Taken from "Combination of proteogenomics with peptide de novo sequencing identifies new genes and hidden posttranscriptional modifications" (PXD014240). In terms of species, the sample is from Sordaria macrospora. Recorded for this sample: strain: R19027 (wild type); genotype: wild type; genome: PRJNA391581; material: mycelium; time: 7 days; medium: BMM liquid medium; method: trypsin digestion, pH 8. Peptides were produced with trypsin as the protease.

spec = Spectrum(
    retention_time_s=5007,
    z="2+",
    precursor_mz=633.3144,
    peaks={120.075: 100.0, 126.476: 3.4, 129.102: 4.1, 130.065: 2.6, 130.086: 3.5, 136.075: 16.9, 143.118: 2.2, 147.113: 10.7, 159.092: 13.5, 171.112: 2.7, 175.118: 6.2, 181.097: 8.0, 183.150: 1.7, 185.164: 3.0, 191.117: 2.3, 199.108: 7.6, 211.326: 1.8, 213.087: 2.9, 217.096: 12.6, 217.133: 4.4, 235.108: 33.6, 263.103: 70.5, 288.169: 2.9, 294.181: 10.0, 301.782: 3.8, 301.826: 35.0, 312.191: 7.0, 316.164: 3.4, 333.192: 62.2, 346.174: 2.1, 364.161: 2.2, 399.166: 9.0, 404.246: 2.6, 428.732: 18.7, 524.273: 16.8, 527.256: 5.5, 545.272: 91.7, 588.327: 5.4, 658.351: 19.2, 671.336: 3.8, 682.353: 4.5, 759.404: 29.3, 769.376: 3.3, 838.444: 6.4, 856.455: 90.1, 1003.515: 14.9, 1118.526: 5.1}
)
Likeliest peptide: FDFPTLPDWK (confidence 0.99)
Molecular formula: C63H84N12O16
Calculated monoisotopic mass: 1264.6128 Da
Precursor error: +1.1 ppm
Intensity explained: 69%
Backbone bonds with an ion: 7 of 9
Taxon: Sordaria macrospora
Measured neutral mass: 1264.614 Da
Residues whose order the peaks leave open: F1-D2, P7-D8
Annotated peaks: {"147.113": "y1+", "333.192": "y2+", "545.272": "y4+", "658.351": "y5+", "759.404": "y6+", "856.455": "y7+", "428.732": "y7++", "263.103": "b2+", "129.102": "y1-H2O+", "130.086": "y1-NH3+", "316.164": "y2-NH3+", "527.256": "y4-H2O+", "838.444": "y7-H2O+", "235.108": "a2+", "171.112": "internal PT-CO", "181.097": "internal PT-H2O", "199.108": "internal PT", "213.087": "internal PD", "294.181": "internal PTL-H2O", "312.191": "internal PTL", "346.174": "internal FPT", "399.166": "internal PDW", "524.273": "internal PTLPD", "159.092": "W immonium"}